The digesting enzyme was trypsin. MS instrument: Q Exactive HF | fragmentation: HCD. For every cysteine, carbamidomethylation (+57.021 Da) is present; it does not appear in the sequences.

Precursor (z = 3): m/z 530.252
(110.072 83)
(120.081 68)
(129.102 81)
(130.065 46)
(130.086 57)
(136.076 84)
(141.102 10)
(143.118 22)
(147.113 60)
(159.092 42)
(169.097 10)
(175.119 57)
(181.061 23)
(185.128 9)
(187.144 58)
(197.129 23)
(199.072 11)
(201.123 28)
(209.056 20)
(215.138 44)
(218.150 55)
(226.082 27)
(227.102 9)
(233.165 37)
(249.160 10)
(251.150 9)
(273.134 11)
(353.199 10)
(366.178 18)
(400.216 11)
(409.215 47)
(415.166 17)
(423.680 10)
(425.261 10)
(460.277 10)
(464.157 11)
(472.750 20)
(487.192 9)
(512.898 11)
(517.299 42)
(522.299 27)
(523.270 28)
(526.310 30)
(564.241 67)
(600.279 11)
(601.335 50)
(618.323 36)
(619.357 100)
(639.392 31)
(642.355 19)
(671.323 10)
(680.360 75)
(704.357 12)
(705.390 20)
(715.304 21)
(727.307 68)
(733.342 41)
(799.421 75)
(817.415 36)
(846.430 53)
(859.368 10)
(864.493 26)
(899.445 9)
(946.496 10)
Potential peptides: unknown
Measured neutral mass: 1587.734 Da